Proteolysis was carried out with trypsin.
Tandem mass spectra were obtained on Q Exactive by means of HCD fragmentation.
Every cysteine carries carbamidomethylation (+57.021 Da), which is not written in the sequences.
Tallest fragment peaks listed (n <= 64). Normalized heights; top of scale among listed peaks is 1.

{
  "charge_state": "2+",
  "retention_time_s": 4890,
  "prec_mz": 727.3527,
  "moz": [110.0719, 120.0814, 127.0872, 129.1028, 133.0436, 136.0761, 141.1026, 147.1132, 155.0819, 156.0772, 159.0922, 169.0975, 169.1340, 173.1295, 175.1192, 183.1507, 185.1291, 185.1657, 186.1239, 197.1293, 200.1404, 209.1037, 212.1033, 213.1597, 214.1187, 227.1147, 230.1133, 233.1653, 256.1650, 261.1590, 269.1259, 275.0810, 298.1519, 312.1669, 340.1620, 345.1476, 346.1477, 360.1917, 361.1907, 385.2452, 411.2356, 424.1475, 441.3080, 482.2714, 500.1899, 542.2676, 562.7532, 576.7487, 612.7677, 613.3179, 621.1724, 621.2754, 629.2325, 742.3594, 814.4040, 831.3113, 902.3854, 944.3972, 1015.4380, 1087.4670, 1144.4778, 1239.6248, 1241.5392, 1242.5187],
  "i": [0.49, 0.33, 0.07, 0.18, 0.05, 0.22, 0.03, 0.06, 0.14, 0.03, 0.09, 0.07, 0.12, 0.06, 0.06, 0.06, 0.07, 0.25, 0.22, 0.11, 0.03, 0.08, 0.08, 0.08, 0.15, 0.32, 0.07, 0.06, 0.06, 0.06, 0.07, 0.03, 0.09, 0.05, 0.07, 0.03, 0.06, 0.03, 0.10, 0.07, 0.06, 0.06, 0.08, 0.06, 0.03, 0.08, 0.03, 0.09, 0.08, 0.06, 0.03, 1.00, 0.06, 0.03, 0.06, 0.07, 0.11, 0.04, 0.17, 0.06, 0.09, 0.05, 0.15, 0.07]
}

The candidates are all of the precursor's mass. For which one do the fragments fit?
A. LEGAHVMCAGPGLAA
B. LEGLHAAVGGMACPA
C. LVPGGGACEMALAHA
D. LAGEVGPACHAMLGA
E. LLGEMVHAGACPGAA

The answer is C. How many b and y ions match? 1 for A, 0 for B, 12 for C, 2 for D and 0 for E.

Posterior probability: 99%
Fragment ions: 621.2754: y13^2 | 110.0719: H immonium | 227.1147: y2 | 185.1657: a2 | 1241.5392: y13 | 155.0819: PG internal | 169.1340: VP-28 internal | 197.1293: VP internal | 902.3854: y8 | 298.1519: y3 | 1144.4778: y12 | 209.1037: y2-18 | 212.1033: PGG internal | 213.1597: b2 | 269.1259: PGGG internal | 340.1620: PGGGA internal | 127.0872: PG-28 internal | 185.1291: AL internal | 482.2714: y5 | 613.3179: y6 | 411.2356: y4 | 256.1650: ALA internal | 1087.4670: y11 | 133.0436: C(cam) immonium | 742.3594: y7 | 500.1899: PGGGAC internal